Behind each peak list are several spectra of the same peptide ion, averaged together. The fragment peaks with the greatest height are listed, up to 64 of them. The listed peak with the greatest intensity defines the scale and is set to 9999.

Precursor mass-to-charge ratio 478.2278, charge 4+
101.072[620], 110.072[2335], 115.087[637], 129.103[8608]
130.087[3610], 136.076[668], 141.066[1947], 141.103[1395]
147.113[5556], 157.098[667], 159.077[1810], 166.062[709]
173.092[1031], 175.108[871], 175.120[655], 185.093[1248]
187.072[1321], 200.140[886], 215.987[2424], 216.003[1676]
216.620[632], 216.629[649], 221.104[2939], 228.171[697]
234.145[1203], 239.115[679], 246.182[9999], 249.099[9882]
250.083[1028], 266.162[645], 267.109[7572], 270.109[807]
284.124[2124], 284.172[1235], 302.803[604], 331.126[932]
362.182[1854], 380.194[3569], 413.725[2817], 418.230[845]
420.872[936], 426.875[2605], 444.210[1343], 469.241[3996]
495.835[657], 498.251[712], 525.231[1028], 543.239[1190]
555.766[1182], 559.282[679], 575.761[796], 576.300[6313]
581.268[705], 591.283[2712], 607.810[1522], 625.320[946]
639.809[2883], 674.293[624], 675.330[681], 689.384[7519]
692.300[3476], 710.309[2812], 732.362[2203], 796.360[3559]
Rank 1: ADTTTAAPADAKPMM[+15.9949]HHK (50%); or ADTTTAAPADAKPM[+15.9949]MHHK (50%)
Same sequence; the site is what is uncertain.
Source protein: Periplasmic chaperone Spy (spy, P77754) | Protein positions: 24-41
Annotated peaks under the best match: 110.072 [immonium H], 129.103 [y1-H2O], 130.087 [y1-NH3], 147.113 [y1], 159.077 [a2], 187.072 [b2], 266.162 [y2-H2O], 270.109 [b3-H2O], 284.124 [internal-PAD], 284.172 [y2], 426.875 [y11^3+], 498.251 [y8^2+], 543.239 [b6-H2O], 555.766 [y9^2+], 559.282 [y10-CH4SO^2+], 591.283 [y10^2+], 607.810 [y11-CH4SO^2+], 639.809 [y11^2+], 675.330 [y12^2+], 732.362 [y6-CH4SO], 796.360 [y6]

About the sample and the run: The sample derives from Escherichia coli. Fragmentation was carried out by HCD.